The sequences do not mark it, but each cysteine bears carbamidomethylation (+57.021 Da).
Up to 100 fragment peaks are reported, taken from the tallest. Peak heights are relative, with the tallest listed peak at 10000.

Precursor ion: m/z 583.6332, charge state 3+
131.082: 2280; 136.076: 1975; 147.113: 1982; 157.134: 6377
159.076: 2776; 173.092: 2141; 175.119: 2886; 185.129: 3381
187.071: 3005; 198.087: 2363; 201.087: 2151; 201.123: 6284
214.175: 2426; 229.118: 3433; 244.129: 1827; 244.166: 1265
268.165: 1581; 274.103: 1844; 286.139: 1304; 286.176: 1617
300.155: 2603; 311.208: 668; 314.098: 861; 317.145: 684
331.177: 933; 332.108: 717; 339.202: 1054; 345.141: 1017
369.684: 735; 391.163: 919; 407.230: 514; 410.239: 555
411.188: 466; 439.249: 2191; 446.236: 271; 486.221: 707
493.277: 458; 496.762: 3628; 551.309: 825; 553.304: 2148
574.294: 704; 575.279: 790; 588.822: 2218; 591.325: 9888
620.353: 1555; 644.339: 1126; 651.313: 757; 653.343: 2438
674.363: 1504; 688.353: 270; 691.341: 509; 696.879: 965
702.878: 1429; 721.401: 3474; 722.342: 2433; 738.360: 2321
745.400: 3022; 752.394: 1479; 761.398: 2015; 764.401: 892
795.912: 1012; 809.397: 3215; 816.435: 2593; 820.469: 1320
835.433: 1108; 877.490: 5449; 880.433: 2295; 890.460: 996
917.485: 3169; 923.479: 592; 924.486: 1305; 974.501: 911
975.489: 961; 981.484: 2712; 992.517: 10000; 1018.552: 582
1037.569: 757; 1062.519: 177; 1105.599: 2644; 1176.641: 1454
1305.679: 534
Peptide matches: no confident match

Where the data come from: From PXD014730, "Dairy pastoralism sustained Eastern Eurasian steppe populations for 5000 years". Recorded for this sample: organism: Homo sapiens (ancient); material: dental calculus; extract: demineralized, SP3 protein extraction. Proteins were digested with trypsin. Acquisition instrument: Q Exactive.